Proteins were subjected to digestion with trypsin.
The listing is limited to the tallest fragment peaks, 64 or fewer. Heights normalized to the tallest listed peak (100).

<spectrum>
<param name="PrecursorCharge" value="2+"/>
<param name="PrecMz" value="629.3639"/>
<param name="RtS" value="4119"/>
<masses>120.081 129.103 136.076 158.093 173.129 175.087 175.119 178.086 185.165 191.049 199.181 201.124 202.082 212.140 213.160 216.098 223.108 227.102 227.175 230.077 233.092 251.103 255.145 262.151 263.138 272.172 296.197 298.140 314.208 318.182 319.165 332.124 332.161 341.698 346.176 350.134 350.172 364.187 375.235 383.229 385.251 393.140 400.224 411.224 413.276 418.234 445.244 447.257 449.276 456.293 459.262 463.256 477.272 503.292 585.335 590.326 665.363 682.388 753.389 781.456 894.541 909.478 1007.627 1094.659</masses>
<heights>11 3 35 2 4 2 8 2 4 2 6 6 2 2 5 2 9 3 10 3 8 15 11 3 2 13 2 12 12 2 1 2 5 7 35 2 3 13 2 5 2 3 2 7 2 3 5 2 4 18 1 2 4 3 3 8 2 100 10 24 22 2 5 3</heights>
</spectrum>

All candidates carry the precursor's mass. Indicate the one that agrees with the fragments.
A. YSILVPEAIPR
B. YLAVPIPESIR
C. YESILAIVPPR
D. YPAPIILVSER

Which one? A, YSILVPEAIPR.

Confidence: secure
Peak identities:
175.12: y1
272.17: y2
456.29: y4
585.34: y5
682.39: y6
341.70: y6++
781.46: y7
894.54: y8
1007.63: y9
1094.66: y10
251.10: b2
364.19: b3
477.27: b4
158.09: y1-NH3
255.15: y2-NH3
665.36: y6-NH3
233.09: b2-H2O
346.18: b3-H2O
459.26: b4-H2O
223.11: a2
449.28: a4
173.13: internal-SI-CO
185.17: internal-LV-CO
199.18: internal-IL-CO
201.12: internal-SI
213.16: internal-LV
227.10: internal-PE
227.18: internal-IL
296.20: internal-SIL-H2O
298.14: internal-PEA
314.21: internal-SIL
411.22: internal-PEAI
413.28: internal-SILV
136.08: imm Y